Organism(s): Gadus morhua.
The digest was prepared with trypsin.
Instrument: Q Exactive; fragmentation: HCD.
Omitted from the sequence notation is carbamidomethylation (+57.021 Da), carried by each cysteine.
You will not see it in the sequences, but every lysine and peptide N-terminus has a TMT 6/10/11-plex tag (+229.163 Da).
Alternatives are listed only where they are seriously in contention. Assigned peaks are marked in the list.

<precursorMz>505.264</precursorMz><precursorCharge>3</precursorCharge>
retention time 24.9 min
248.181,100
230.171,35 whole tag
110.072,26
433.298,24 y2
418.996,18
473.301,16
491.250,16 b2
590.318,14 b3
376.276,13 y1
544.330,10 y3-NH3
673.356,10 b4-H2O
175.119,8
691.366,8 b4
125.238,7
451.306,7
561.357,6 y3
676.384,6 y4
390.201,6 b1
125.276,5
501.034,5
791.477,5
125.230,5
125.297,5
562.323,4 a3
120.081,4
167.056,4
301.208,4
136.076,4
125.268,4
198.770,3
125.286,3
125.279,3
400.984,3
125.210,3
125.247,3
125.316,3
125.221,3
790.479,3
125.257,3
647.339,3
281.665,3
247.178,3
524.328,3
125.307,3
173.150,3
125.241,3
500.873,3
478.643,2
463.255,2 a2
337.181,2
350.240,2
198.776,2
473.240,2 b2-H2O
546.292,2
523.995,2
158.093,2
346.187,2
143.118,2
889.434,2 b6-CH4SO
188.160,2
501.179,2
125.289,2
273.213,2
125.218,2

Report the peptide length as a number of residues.
The peptide has 9 residues.

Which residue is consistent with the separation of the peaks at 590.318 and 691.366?
The separation is 101.048, consistent with threonine (T) at residue mass 101.048.

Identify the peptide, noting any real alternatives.
CTVTM[+15.9949]DQGK - high, 99%

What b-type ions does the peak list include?
b1, b2, b3 and b4.